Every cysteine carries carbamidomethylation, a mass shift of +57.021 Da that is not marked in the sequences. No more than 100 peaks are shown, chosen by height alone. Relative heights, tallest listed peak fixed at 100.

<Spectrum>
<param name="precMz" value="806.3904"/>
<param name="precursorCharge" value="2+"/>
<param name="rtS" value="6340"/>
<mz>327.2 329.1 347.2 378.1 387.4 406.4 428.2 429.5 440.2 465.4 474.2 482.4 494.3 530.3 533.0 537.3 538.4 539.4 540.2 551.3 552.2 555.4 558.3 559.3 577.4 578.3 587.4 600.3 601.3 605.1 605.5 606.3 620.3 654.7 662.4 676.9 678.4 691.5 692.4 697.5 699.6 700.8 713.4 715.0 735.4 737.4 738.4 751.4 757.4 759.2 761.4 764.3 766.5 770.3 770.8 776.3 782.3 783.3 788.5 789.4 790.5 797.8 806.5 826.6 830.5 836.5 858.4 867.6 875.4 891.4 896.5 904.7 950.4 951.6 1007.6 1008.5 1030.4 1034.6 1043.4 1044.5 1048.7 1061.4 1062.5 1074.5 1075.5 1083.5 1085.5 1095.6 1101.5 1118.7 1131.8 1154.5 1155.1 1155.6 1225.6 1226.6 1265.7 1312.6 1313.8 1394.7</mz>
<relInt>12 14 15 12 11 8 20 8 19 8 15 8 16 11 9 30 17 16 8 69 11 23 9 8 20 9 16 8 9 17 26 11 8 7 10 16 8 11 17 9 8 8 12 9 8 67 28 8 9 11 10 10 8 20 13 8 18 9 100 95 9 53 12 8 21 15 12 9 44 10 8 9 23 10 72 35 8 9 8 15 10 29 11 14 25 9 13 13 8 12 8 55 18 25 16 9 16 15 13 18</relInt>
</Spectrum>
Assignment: ADISAFGNVWGFEAK (near certain, 99%)
Mods: none
Formula: C75H106N18O22
Theoretical neutral mass: 1610.7729 Da
Error: -4.1 ppm
Matched intensity: 39%
Backbone bonds with an ion: 12 of 14
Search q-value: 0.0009
Organism: Prymnesium parvum
Measured neutral mass: 1610.766 Da
Residues the ladder does not order: A1-D2, A14-K15
Peak identities:
347.2,y3+
440.2,b5-H2O+
494.3,y4+
551.3,y5+
552.2,y5+ iso1
587.4,b6-H2O+
662.4,b7+
713.4,y13++
737.4,y6+
738.4,y6+ iso1
776.3,b8+
797.8,p-H2O++
836.5,y7+
858.4,b9-NH3+
875.4,b9+
950.4,y8+
951.6,y8+ iso1
1007.6,y9+
1008.5,y9+ iso1
1043.4,b10-H2O+
1101.5,b11-NH3+
1154.5,y10+
1225.6,y11+
1226.6,y11+ iso1
1265.7,b12+
1312.6,y12+
1313.8,y12+ iso1
1394.7,b13+

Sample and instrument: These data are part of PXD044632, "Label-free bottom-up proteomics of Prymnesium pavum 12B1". The analysed material came from Prymnesium parvum. Sample details: strain: 12B1; material: lyophilized cell pellet; extract: tryptic peptides (urea/SDS lysate). The peptides result from digestion with trypsin. Run on Orbitrap Fusion, fragmented with CID. Fragment m/z values are accurate only to about 0.5.